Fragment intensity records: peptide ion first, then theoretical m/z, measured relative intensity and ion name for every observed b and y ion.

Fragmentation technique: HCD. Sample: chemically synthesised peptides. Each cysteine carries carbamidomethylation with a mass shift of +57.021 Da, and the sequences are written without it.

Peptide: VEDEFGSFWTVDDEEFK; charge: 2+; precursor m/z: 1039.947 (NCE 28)
147.113: 80 [y1]
229.118: 290 [b2]
294.181: 190 [y2]
344.145: 350 [b3]
423.224: 90 [y3]
473.188: 340 [b4]
552.266: 150 [y4]
620.256: 140 [b5]
667.293: 250 [y5]
677.278: 70 [b6]
764.310: 130 [b7]
782.320: 629 [y6]
803.857: 50 [y13++]
881.389: 400 [y7]
911.378: 130 [b8]
982.436: 929 [y8]
1097.457: 90 [b9]
1168.516: 999 [y9]
1198.505: 40 [b10]
1297.573: 40 [b11]
1315.584: 470 [y10]
1402.616: 280 [y11]
1459.638: 699 [y12]
1606.706: 200 [y13]
1735.749: 10 [y14]
1850.776: 30 [y15]

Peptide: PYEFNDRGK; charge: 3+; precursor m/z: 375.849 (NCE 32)
147.113: 110 [y1]
180.621: 70 [y3++]
204.134: 70 [y2]
238.135: 20 [y4++]
261.123: 300 [b2]
295.156: 60 [y5++]
360.235: 360 [y3]
368.690: 220 [y6++]
390.166: 240 [b3]
433.212: 100 [y7++]
475.262: 320 [y4]
537.234: 40 [b4]
589.305: 639 [y5]
736.374: 999 [y6]
865.416: 370 [y7]

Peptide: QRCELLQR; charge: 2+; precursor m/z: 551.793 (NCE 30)
175.119: 999 [y1]
285.167: 174 [b2]
303.178: 261 [y2]
400.708: 87 [b6++]
416.262: 261 [y3]
487.764: 87 [y7++]
529.346: 434 [y4]
574.240: 348 [b4]
658.388: 130 [y5]
687.324: 348 [b5]
800.408: 521 [b6]
818.419: 608 [y6]
928.467: 608 [b7]

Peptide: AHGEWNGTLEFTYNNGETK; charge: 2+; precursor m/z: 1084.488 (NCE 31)
147.113: 80 [y1]
209.103: 999 [b2]
248.160: 260 [y2]
266.125: 290 [b3]
377.203: 20 [y3]
395.167: 420 [b4]
434.225: 180 [y4]
537.249: 40 [y9++]
548.267: 220 [y5]
581.247: 170 [b5]
662.310: 290 [y6]
695.290: 170 [b6]
752.311: 80 [b7]
825.374: 240 [y7]
853.359: 90 [b8]
896.390: 20 [b16++]
926.421: 250 [y8]
966.443: 90 [b9]
1048.969: 90 [y18++]
1073.490: 260 [y9]
1095.485: 190 [b10]
1202.532: 190 [y10]
1242.554: 80 [b11]
1315.616: 120 [y11]
1343.601: 40 [b12]
1416.664: 60 [y12]
1473.686: 150 [y13]
1506.665: 20 [b13]
1587.729: 110 [y14]
1620.708: 20 [b14]
1734.751: 10 [b15]
1773.808: 60 [y15]
1902.850: 30 [y16]
1959.872: 80 [y17]

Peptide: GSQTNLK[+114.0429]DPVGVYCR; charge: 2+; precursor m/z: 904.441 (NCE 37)
145.061: 10 [b2]
175.119: 50 [y1]
273.119: 20 [b3]
335.150: 40 [y2]
374.167: 30 [b4]
488.210: 10 [b5]
498.213: 90 [y3]
597.281: 20 [y4]
601.294: 20 [b6]
654.303: 170 [y5]
753.371: 30 [y6]
832.415: 30 [y13++]
850.424: 999 [y7]
965.451: 150 [y8]
1207.589: 110 [y9]
1320.673: 40 [y10]
1434.716: 30 [y11]
1535.763: 20 [y12]

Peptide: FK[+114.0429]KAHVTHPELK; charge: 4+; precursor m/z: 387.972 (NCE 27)
147.113: 110 [y1]
243.650: 999 [y4++]
260.197: 220 [y2]
312.179: 50 [y5++]
320.847: 50 [y8+++]
344.526: 20 [y9+++]
355.198: 30 [b8+++]
362.703: 40 [y6++]
363.706: 30 [b5++]
387.224: 80 [y10+++]
389.239: 100 [y3]
390.214: 20 [b2]
412.237: 100 [y7++]
413.240: 30 [b6++]
430.563: 50 [b10+++]
463.764: 20 [b7++]
467.937: 50 [y11+++]
480.767: 120 [y8++]
486.292: 410 [y4]
516.285: 60 [y9++]
532.293: 150 [b8++]
580.333: 150 [y10++]
580.820: 110 [b9++]
623.351: 40 [y5]
645.341: 40 [b10++]
724.399: 80 [y6]
726.405: 20 [b5]
823.467: 40 [y7]
825.473: 20 [b6]
926.521: 20 [b7]

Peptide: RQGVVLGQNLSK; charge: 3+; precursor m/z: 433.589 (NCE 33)
147.113: 60 [y1]
221.132: 30 [b4++]
234.145: 170 [y2]
285.167: 70 [b2]
342.188: 320 [b3]
347.229: 90 [y3]
380.222: 30 [y7++]
441.257: 999 [b4]
461.272: 150 [y4]
540.325: 989 [b5]
589.330: 70 [y5]
646.352: 649 [y6]
653.409: 50 [b6]
710.431: 20 [b7]
759.436: 240 [y7]
858.504: 30 [y8]

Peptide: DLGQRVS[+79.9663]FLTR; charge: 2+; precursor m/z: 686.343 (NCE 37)
175.119: 999 [y1]
229.118: 250 [b2]
276.167: 190 [y2]
286.140: 130 [b3]
389.251: 130 [y3]
536.319: 210 [y4]
570.299: 270 [b5]
669.368: 90 [b6]